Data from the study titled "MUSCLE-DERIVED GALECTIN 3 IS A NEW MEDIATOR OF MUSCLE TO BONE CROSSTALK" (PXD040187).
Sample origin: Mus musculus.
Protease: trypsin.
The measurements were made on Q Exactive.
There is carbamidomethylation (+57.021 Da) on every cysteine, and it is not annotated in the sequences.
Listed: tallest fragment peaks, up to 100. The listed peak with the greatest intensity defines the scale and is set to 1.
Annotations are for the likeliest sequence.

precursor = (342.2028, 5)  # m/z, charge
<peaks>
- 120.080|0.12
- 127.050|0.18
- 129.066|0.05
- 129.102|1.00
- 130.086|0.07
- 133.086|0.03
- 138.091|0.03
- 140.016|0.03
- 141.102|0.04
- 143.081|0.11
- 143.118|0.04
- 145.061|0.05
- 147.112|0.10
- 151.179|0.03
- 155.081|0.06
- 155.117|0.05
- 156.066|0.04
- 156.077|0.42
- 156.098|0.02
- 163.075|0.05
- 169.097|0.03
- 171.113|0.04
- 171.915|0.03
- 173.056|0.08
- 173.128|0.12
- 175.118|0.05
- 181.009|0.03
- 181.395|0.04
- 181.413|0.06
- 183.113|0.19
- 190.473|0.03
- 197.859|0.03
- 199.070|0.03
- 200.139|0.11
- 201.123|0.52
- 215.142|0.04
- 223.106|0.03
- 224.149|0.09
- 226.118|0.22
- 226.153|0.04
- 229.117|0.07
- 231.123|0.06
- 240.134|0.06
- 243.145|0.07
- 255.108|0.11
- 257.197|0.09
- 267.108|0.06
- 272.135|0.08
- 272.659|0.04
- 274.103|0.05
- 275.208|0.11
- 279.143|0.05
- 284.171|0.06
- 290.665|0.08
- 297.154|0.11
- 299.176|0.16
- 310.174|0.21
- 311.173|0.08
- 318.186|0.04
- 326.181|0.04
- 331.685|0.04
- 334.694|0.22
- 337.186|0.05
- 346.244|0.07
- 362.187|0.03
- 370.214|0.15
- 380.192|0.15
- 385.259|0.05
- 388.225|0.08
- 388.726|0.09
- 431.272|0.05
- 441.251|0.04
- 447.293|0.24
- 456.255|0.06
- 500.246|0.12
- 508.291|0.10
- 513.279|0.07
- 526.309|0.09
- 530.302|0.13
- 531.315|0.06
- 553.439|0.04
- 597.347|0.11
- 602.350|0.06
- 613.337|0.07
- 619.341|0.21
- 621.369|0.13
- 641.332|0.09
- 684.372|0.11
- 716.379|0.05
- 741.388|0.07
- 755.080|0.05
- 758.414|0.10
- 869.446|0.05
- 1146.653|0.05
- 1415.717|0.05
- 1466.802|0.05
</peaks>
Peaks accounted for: y1 +K (147.112), y2 +K (275.208), y3 +A (346.244), y4 +T (447.293), y4++ (224.149), y6 +GD (619.341), y6++ (310.174), b5 (621.369), b7++ +PG (388.225), y1-H2O (129.102), y1-NH3 (130.086), y2-H2O (257.197), y4-H2O++ (215.142), y5-H2O++ (272.659), b7-NH3 (758.414)
First choice: IKIEHPGLSIGDTAKK (high, 90%)
Theoretical neutral mass: 1705.9727 Da; Explained intensity: 28%; Bond coverage: 7 of 15; Protein match: High mobility group protein B2 (Hmgb2, P30681)